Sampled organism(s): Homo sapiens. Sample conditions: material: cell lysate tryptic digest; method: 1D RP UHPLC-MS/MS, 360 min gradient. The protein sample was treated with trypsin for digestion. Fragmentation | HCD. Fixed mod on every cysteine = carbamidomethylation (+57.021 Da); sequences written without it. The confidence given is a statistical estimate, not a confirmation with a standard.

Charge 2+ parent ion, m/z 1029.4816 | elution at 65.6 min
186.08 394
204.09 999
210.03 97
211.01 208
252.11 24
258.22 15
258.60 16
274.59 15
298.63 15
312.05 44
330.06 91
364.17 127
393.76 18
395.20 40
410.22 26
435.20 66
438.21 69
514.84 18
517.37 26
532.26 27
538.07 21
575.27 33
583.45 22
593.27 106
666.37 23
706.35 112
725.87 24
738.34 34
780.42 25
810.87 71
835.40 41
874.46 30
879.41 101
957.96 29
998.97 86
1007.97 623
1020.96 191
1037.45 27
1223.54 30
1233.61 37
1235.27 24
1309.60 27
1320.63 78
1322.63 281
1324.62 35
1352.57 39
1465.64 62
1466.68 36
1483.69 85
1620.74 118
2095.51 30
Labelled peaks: 364.17 y3 +CGK | 435.20 y4 +A | 593.27 y6 +GT | 706.35 y7 +L | 835.40 y8 +E | 1233.61 y12 | 1320.63 y13 +S | 1483.69 y14 +Y | 1620.74 y15 +H | 810.87 y15(2+) | 879.41 y16(2+) +H | 438.21 b4 | 575.27 b5 +H | 738.34 b6 +Y | 1223.54 b11 | 1352.57 b12 +E | 1466.68 y14-NH3 | 410.22 a4 | 1020.96 prec-NH3(2+)
Suggested sequence: [Carbamyl]-TGVHHYSGNNIELGTACGK (confident)
Mods: carbamylation on the N-terminus
Molecular formula: C85H132N28O30S
Monoisotopic mass: 2056.9385 Da
Precursor mass error: +4.9 ppm
Bond coverage: 10 of 18
Protein: Large ribosomal subunit protein eL30 (RPL30, P62888)
Residues: 69-87
Protein's organism: Homo sapiens
Residues the ladder does not order: T1-V3, G8-I11, G14-T15, C17-K19